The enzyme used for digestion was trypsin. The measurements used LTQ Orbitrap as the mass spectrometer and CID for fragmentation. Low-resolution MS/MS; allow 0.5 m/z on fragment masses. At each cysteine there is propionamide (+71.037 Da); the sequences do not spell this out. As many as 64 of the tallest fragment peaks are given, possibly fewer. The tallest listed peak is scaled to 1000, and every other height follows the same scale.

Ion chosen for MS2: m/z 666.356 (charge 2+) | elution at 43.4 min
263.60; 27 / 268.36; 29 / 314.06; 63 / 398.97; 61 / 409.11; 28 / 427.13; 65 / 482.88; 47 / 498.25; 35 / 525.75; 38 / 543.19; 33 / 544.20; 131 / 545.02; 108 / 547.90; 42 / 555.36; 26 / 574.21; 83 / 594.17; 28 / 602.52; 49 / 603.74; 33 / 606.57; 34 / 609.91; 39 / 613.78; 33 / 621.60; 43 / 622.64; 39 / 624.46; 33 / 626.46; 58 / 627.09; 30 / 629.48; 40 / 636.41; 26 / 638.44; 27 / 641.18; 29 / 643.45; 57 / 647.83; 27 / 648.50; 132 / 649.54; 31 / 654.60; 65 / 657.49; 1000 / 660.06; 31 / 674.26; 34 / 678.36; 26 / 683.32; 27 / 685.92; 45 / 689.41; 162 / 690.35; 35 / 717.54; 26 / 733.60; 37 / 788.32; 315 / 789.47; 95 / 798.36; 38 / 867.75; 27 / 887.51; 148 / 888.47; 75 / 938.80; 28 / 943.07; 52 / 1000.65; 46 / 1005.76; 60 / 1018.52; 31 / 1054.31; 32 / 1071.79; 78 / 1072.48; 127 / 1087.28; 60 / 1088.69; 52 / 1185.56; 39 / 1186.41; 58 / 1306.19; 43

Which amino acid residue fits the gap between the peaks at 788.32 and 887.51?
The gap amounts to 99.19; the matching residue is valine (V) at residue mass 99.07.

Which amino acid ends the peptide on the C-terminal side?
Lysine (K)

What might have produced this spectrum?
1) EDSIVVDGKEIK, probability 99%

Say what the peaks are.
b3-H2O at 314.06, b4-H2O at 427.13, b5 at 544.20, y5 at 574.21, b6 at 643.45, p-H2O^2 at 657.49, y6 at 689.41, y6 iso1 at 690.35, y7 at 788.32, y7 iso1 at 789.47, y8 at 887.51, y8 iso1 at 888.47, y9 at 1000.65, b10 at 1072.48

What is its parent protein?
Glyceraldehyde-3-phosphate dehydrogenase (gap, A0A4P9CD46), residues 64 to 75.

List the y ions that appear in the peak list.
y5, y6, y7, y8 and y9.

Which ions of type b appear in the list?
b5, b6 and b10.

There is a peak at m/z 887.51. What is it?
The signal at m/z 887.51 corresponds to y8, namely the last 8 residues (VVDGKEIK), charge 1+.